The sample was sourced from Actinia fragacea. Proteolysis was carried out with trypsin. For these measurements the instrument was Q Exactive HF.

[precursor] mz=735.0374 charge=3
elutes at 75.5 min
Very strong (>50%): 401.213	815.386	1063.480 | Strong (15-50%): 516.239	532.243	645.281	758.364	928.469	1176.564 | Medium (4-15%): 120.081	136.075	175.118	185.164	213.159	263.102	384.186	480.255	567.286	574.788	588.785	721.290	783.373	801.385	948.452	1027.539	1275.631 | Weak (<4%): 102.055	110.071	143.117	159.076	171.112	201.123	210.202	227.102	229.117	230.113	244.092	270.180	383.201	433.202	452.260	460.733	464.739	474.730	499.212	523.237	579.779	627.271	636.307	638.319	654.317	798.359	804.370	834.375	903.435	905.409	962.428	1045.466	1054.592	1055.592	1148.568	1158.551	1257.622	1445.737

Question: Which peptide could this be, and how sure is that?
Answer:
  TGAIHSSFFDIVLGIEDPER - very high

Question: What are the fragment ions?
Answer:
- y1, 175.118
- y3, 401.213
- y4, 516.239
- y5, 645.281
- y6, 758.364
- y7, 815.386
- y8, 928.469
- y8++, 464.739
- y9, 1027.539
- b2, 159.076
- b3, 230.113
- b5, 480.255
- b6, 567.286
- b7, 654.317
- b8, 801.385
- b9, 948.452
- b9++, 474.730
- b10, 1063.480
- b10++, 532.243
- b11, 1176.564
- b11++, 588.785
- b12, 1275.631
- b12++, 638.319
- b14, 1445.737
- y3-H2O, 383.201
- y3-NH3, 384.186
- y4-NH3, 499.212
- y5-H2O, 627.271
- y7-NH3, 798.359
- b7-H2O, 636.307
- b8-H2O, 783.373
- b10-H2O, 1045.466
- b10-H2O++, 523.237
- b11-H2O, 1158.551
- b11-H2O++, 579.779
- b12-H2O, 1257.622
- a5, 452.260
- a11, 1148.568
- LG-CO internal, 143.117
- LG internal, 171.112
- IV-CO internal, 185.164
- DI-CO internal, 201.123
- IV internal, 213.159
- PE internal, 227.102
- DI internal, 229.117
- FD internal, 263.102
- VLG internal, 270.180
- imm. E, 102.055
- imm. H, 110.071
- imm. F, 120.081